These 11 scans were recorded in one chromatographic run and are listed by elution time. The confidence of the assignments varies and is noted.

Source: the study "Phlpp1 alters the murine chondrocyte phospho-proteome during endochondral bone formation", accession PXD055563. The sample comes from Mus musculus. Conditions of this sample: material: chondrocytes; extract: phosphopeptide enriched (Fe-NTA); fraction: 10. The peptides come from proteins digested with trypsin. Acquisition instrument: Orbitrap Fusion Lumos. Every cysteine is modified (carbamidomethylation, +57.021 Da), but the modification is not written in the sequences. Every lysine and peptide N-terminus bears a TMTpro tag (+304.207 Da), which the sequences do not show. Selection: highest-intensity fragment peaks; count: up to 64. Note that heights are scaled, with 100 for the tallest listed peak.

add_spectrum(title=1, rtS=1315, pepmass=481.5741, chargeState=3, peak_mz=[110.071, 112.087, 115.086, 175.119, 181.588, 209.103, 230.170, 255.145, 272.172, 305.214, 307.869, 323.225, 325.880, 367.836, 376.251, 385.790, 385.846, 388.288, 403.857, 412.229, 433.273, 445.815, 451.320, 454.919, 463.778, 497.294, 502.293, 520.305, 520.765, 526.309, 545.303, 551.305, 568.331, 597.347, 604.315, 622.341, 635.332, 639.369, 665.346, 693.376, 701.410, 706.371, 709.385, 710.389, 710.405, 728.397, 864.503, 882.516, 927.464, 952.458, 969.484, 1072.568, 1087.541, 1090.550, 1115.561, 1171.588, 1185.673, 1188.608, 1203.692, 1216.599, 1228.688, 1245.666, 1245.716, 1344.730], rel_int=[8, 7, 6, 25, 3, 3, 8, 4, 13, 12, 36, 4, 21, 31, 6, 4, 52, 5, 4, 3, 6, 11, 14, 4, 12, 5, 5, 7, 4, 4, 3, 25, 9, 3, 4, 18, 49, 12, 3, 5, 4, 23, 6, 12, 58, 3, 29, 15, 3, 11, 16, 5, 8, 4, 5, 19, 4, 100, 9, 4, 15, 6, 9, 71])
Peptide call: AGSDAAAS(+79.97)RPR [99%]
PTMs: phosphorylation on S8
Elemental formula: C49[13C]7H97N18[15N]2O22P
Precursor mass error: +0.4 ppm
From protein: Large ribosomal subunit protein eL6 (Rpl6, P47911)
Location: 19-29
Stretches of unproven order: A6-R9
Assignments: 112.087 (imm R-NH3), 175.119 (y1), 255.145 (y2-NH3), 272.172 (y2), 305.214 (intact tag), 376.251 (b1), 433.273 (b2), 497.294 (y4-H3PO4), 502.293 (b3-H2O), 520.305 (b3), 568.331 (y5-H3PO4), 635.332 (b4), 639.369 (y6-H3PO4), 706.371 (b5), 710.405 (y7-H3PO4), 969.484 (y10-H3PO4)

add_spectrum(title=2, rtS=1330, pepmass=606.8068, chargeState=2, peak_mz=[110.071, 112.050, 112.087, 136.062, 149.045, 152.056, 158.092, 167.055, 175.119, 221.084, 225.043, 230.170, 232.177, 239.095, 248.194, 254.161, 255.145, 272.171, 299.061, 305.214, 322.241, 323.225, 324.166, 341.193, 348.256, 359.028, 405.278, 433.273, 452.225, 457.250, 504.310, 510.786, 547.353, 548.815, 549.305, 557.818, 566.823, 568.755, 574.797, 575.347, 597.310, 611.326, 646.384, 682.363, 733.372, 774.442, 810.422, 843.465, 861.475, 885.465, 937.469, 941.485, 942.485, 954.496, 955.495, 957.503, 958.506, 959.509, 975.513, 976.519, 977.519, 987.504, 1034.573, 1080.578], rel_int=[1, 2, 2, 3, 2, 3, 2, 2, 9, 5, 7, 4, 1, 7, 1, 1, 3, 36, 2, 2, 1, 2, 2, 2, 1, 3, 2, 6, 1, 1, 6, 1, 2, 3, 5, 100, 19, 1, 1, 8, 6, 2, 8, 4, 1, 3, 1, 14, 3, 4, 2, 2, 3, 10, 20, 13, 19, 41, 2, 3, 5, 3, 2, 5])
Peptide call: QAAAQS(+79.97)PR [99%]
PTMs: phosphorylation on S6
Elemental formula: C41[13C]7H83N14[15N]2O18P
Precursor mass error: +0.5 ppm
From protein: Protein MCM10 homolog (Mcm10, Q0VBD2)
Location: 614-621
Stretches of unproven order: none
Assignments: 112.087 (imm R-NH3), 158.092 (y1-NH3), 175.119 (y1), 254.161 (y2-H2O), 255.145 (y2-NH3), 272.171 (y2), 305.214 (intact tag), 341.193 (y3-H3PO4), 405.278 (a1), 433.273 (b1), 504.310 (b2), 547.353 (a3), 557.818 (precursor-H3PO4++), 575.347 (b3), 611.326 (y6-H3PO4), 646.384 (b4), 682.363 (y7-H3PO4), 774.442 (b5), 843.465 (b6-H3PO4)

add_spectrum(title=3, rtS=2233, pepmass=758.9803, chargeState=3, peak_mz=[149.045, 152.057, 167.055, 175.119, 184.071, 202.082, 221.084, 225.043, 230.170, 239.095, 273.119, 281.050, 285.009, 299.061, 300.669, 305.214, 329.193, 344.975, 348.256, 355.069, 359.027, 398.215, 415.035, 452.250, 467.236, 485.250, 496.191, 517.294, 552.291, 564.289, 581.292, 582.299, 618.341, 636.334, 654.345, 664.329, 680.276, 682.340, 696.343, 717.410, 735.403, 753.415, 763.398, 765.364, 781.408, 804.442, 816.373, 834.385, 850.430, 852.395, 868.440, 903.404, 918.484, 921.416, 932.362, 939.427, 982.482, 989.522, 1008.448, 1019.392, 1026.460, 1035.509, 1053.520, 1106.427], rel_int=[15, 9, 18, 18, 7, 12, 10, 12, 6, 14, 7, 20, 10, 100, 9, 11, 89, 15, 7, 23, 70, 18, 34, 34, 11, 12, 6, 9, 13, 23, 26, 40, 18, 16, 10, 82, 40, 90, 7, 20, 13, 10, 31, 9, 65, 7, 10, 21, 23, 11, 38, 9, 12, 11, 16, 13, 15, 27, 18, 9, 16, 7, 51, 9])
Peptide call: M(+15.99)ETVSNASS(+79.97)SSNPSS(+79.97)PGR [35%] or M(+15.99)ETVSNASSSS(+79.97)NPSS(+79.97)PGR [30%] or M(+15.99)ETVSNASSS(+79.97)SNPSS(+79.97)PGR [25%] or M(+15.99)ETVSNAS(+79.97)SSSNPSS(+79.97)PGR [5%]
The doubt is over which residue is modified.
From protein: Sister chromatid cohesion protein PDS5 homolog B (Pds5b, Q4VA53)
Location: 1152-1169
Assignments, taking the likeliest candidate: 175.119 (y1), 184.071 (internal SN-H2O), 202.082 (internal SN), 273.119 (internal SNA), 305.214 (intact tag), 329.193 (y3), 398.215 (y4-H3PO4), 452.250 (b1), 485.250 (y5-H3PO4), 496.191 (y4), 517.294 (b2-CH4SO), 581.292 (b2), 582.299 (y6-H3PO4), 618.341 (b3-CH4SO), 654.345 (a3), 664.329 (b3-H2O), 680.276 (y6), 682.340 (b3), 696.343 (y7-H3PO4), 717.410 (b4-CH4SO), 753.415 (a4), 763.398 (b4-H2O), 781.408 (b4), 804.442 (b5-CH4SO), 850.430 (b5-H2O), 868.440 (b5), 918.484 (b6-CH4SO), 982.482 (b6), 989.522 (b7-CH4SO), 1035.509 (b7-H2O), 1053.520 (b7)

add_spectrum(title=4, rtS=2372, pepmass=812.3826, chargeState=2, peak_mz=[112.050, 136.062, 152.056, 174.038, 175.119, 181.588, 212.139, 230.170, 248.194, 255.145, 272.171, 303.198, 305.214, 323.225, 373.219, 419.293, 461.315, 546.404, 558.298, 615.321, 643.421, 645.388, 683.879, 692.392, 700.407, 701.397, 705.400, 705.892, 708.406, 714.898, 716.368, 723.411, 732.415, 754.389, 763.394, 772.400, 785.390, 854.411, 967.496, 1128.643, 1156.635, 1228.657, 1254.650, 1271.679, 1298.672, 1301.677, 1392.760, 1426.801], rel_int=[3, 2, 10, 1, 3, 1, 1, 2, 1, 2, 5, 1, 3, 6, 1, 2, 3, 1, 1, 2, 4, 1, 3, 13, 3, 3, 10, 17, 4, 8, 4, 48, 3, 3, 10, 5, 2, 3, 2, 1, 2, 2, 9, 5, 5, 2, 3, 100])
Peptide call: RLS(+79.97)S(+79.97)TGGQTPR [85%] or anything else [15%]
PTMs: phosphorylation on S3 and phosphorylation on S4
Elemental formula: C54[13C]7H109N19[15N]2O26P2
Precursor mass error: +0.2 ppm
From protein: Protein IWS1 homolog (Iws1, Q8C1D8)
Location: 664-674
Stretches of unproven order: L2-S4, G7-Q8
Assignments: 175.119 (y1), 255.145 (y2-NH3), 272.171 (y2), 305.214 (intact tag), 373.219 (y3), 461.315 (b1), 546.404 (a2), 558.298 (y5), 615.321 (y6), 643.421 (b3-H3PO4), 716.368 (y7), 763.394 (precursor-H3PO4++), 785.390 (y8-H3PO4)

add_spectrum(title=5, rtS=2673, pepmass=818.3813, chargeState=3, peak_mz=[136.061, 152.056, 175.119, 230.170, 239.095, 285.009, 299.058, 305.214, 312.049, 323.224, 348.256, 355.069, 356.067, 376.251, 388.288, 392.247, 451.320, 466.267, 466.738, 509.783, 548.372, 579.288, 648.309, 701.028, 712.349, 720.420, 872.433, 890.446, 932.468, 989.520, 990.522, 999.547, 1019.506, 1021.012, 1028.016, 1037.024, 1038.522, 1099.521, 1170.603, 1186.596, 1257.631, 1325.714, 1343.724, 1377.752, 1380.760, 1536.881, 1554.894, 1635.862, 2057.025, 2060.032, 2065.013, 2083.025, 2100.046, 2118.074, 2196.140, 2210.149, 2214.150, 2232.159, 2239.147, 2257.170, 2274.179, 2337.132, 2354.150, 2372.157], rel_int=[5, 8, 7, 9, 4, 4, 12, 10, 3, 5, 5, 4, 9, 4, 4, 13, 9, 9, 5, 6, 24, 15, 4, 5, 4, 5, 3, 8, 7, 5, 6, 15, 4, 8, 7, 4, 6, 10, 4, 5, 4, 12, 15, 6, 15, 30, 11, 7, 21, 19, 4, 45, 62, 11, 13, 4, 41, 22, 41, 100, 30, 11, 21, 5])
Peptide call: AASSGPRS(+79.97)PLDQRS(+79.97)PYGSR [75%] or AAS(+79.97)SGPRSPLDQRS(+79.97)PYGSR [10%] or anything else [15%]
The doubt is over which residue is modified.
From protein: Chromodomain-helicase-DNA-binding protein 1 (Chd1, P40201)
Location: 1671-1689
Assignments, taking the likeliest candidate: 175.119 (y1), 305.214 (intact tag), 348.256 (a1), 376.251 (b1), 466.267 (b7++), 466.738 (y8-H3PO4++), 579.288 (y5), 648.309 (y6-H3PO4), 712.349 (b11++), 932.468 (y8-H3PO4), 1257.631 (y11-H3PO4), 1325.714 (b11-H3PO4)

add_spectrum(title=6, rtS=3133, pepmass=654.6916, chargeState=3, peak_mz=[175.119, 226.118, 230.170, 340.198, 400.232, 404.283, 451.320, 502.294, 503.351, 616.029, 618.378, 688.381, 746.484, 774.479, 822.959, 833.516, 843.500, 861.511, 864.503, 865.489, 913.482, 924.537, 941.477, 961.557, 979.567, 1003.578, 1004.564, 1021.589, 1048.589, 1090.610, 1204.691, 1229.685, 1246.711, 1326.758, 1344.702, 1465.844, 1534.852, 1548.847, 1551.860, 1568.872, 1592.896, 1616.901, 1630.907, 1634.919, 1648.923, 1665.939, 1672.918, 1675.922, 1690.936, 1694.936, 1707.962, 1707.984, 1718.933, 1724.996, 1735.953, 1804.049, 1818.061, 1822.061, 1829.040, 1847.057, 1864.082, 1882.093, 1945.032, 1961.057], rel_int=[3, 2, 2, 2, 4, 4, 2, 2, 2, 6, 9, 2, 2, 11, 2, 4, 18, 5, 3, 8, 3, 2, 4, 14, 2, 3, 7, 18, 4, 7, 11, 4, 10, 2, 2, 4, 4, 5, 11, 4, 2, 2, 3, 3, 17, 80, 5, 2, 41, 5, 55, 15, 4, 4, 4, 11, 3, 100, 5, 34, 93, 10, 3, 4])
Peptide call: VVDRS(+79.97)PPASLRPQR [90%]
PTMs: phosphorylation on S5
Elemental formula: C75[13C]7H142N25[15N]2O26P
Precursor mass error: -0.1 ppm
From protein: Tyrosyl-DNA phosphodiesterase 1 (Tdp1, Q8BJ37)
Location: 128-141
Stretches of unproven order: P7-R11, P12-Q13
Assignments: 175.119 (y1), 400.232 (y3), 404.283 (b1), 502.294 (y9-H2O++), 503.351 (b2), 618.378 (b3), 746.484 (a4), 774.479 (b4), 843.500 (b5-H3PO4), 913.482 (a5), 924.537 (y8), 941.477 (b5), 1003.578 (y9-H2O), 1004.564 (y9-NH3), 1021.589 (y9), 1090.610 (y10-H3PO4), 1246.711 (y11-H3PO4)

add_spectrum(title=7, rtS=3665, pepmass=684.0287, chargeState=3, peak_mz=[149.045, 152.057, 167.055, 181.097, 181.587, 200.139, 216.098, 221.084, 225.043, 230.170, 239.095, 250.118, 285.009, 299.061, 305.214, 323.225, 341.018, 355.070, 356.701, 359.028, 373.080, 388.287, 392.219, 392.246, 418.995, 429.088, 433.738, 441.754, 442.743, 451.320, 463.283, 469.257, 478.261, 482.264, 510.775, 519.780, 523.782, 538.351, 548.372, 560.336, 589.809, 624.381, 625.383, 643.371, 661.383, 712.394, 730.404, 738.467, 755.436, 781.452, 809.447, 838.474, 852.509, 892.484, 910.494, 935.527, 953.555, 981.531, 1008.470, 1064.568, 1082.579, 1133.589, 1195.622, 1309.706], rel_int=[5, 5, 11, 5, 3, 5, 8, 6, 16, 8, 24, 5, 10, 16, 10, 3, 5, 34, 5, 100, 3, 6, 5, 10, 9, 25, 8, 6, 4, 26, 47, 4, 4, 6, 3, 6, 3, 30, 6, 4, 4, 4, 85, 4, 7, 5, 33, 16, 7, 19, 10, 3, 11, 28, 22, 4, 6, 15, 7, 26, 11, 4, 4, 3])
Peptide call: SAPTS(+79.97)PTATNISSK [98%]
PTMs: phosphorylation on S5
Elemental formula: C72[13C]14H147N18[15N]4O32P
Precursor mass error: +0.1 ppm
From protein: Inactive tyrosine-protein kinase PEAK1 (Peak1, Q69Z38)
Location: 565-578
Stretches of unproven order: S5-A8
Assignments: 305.214 (intact tag), 392.246 (b1), 451.320 (y1), 463.283 (b2), 538.351 (y2), 560.336 (b3), 625.383 (y3), 643.371 (b4-H2O), 661.383 (b4), 730.404 (b5-H3PO4), 738.467 (y4), 852.509 (y5), 953.555 (y6), 1008.470 (b7-H2O)

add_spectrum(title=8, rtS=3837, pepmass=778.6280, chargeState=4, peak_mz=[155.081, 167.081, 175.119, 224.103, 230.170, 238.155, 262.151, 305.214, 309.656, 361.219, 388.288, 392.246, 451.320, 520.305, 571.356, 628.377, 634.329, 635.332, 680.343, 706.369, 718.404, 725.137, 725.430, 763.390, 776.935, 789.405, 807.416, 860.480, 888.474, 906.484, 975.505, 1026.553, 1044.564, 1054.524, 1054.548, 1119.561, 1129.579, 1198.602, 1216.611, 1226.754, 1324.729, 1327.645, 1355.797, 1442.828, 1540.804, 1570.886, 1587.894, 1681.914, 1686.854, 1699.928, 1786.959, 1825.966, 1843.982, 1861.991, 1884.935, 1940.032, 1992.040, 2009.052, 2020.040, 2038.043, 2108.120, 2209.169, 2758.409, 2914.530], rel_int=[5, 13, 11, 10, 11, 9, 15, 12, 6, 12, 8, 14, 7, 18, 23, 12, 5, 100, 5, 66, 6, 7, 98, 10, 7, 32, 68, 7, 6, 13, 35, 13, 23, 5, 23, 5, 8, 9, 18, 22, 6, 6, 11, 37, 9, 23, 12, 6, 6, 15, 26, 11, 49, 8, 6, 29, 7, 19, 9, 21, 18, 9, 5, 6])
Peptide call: SQDATVS(+79.97)PGSEQSEKS(+79.97)PGPIVSR [98%]
PTMs: phosphorylation on S7 and phosphorylation on S16
Elemental formula: C112[13C]14H211N31[15N]4O51P2
Precursor mass error: +0.3 ppm
From protein: Zinc finger C3HC-type protein 1 (Zc3hc1, Q80YV2)
Location: 328-350
Stretches of unproven order: P8-G9, S10-Q12, S13-E14, K15-S16, P19-I20
Assignments: 155.081 (internal PG), 175.119 (y1), 262.151 (y2), 305.214 (intact tag), 361.219 (y3), 392.246 (b1), 520.305 (b2), 571.356 (y5), 628.377 (y6), 635.332 (b3), 680.343 (y16+++), 706.369 (b4), 725.430 (y7), 789.405 (b5-H2O), 807.416 (b5), 888.474 (b6-H2O), 906.484 (b6), 975.505 (b7-H3PO4), 1054.524 (y17-H3PO4++), 1129.579 (b9-H3PO4), 1216.611 (b10-H3PO4), 1226.754 (y9-H3PO4), 1324.729 (y9), 1355.797 (y10-H3PO4), 1442.828 (y11-H3PO4), 1540.804 (y11), 1570.886 (y12-H3PO4), 1699.928 (y13-H3PO4), 1786.959 (y14-H3PO4), 1843.982 (y15-H3PO4), 1884.935 (y14)

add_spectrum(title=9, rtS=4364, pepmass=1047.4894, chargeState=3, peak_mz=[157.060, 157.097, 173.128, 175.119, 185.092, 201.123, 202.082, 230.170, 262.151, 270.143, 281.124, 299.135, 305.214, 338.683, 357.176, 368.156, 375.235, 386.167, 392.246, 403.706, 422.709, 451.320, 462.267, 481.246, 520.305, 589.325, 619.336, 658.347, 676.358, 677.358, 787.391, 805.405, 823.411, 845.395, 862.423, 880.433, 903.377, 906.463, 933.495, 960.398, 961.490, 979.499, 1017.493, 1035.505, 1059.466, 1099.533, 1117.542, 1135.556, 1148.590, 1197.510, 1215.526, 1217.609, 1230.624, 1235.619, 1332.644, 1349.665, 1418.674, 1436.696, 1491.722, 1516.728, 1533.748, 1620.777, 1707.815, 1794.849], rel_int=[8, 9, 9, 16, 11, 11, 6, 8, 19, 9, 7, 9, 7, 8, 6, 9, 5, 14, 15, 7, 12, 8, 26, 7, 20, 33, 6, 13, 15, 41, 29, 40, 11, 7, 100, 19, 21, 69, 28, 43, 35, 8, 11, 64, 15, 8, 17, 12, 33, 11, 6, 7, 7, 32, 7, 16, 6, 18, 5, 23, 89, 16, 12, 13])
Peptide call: SQS(+79.97)SEGVSSLSSSPSNSLETQSQSLSR [80%] or SQSS(+79.97)EGVSSLSSSPSNSLETQSQSLSR [20%]
The doubt is over which residue is modified.
Assignments, taking the likeliest candidate: 157.097 (internal GV), 173.128 (internal SL-CO), 175.119 (y1), 185.092 (internal SP), 201.123 (internal SL), 202.082 (internal SN), 262.151 (y2), 281.124 (internal PSN-H2O), 299.135 (internal PSN), 305.214 (intact tag), 375.235 (y3), 386.167 (internal SPSN), 392.246 (b1), 462.267 (y4), 520.305 (b2), 589.325 (b3-H3PO4), 676.358 (b4-H3PO4), 677.358 (y6), 862.423 (b6-H3PO4), 903.377 (b5), 906.463 (y8), 960.398 (b6), 961.490 (b7-H3PO4), 1017.493 (y9-H2O), 1035.505 (y9), 1059.466 (b7), 1135.556 (b9-H3PO4), 1148.590 (y10), 1215.526 (b9-H2O), 1217.609 (y11-H2O), 1235.619 (y11), 1332.644 (y12-NH3), 1349.665 (y12), 1418.674 (y13-H2O), 1436.696 (y13), 1516.728 (y14-NH3), 1533.748 (y14), 1620.777 (y15), 1707.815 (y16), 1794.849 (y17)

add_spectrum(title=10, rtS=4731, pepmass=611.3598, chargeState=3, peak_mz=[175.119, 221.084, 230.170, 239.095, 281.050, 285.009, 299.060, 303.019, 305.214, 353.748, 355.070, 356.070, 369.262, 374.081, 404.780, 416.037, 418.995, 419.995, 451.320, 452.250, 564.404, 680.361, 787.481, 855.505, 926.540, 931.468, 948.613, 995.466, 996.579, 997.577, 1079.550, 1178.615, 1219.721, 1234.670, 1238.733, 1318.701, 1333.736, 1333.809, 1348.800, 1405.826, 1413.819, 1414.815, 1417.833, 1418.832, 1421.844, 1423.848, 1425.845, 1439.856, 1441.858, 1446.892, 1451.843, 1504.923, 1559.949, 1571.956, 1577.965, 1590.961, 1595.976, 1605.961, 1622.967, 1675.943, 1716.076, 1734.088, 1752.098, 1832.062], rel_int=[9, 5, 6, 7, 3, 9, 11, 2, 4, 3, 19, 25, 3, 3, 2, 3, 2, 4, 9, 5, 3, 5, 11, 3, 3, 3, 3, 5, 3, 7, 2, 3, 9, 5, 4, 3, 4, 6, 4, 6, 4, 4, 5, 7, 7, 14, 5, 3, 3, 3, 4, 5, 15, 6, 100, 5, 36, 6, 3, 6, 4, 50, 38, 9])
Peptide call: KAASS(+79.97)ANLLLR [55%] or KAAS(+79.97)SANLLLR [35%]
The doubt is over which residue is modified.
From protein: Echinoderm microtubule-associated protein-like 3 (Eml3, Q8VC03)
Location: 174-184
Assignments, taking the likeliest candidate: 175.119 (y1), 305.214 (intact tag), 369.262 (b1++), 404.780 (b2++), 855.505 (y8-H3PO4), 926.540 (y9-H3PO4), 948.613 (b4-H2O), 997.577 (y10-H3PO4), 1318.701 (b7), 1333.809 (b8-H3PO4), 1446.892 (b9-H3PO4), 1559.949 (b10-H3PO4), 1832.062 (precursor)

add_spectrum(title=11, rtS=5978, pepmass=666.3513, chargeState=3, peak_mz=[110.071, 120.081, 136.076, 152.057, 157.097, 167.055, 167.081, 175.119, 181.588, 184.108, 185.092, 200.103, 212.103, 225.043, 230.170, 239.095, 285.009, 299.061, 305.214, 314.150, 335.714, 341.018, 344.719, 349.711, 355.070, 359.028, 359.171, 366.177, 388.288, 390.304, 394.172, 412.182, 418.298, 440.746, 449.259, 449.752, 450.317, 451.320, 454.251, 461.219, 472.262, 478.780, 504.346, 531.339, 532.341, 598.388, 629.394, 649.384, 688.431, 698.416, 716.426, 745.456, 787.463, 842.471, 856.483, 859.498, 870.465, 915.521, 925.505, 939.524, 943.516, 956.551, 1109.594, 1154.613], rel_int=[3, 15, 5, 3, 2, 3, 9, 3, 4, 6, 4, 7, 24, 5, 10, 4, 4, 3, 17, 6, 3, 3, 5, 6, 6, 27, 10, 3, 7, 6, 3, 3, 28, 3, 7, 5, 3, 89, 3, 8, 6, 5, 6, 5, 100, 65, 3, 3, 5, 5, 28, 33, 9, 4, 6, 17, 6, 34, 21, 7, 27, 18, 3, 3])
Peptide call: LNPSAS(+79.97)SPNFFK [65%] or LNPSASS(+79.97)PNFFK [30%]
The doubt is over which residue is modified.
From protein: TBC1 domain family member 1 (Tbc1d1, Q60949)
Location: 655-666
Assignments, taking the likeliest candidate: 120.081 (imm F), 157.097 (internal PS-CO), 167.081 (internal PS-H2O), 184.108 (internal NP-CO), 185.092 (internal PS), 212.103 (internal NP), 305.214 (intact tag), 359.171 (internal PNF), 390.304 (a1), 418.298 (b1), 451.320 (y1), 478.780 (y5++), 504.346 (a2), 532.341 (b2), 598.388 (y2), 629.394 (b3), 688.431 (a4), 698.416 (b4-H2O), 716.426 (b4), 745.456 (y3), 787.463 (b5), 842.471 (y4-NH3), 856.483 (b6-H3PO4), 859.498 (y4), 939.524 (y5-NH3), 943.516 (b7-H3PO4), 956.551 (y5), 1154.613 (b9-H3PO4)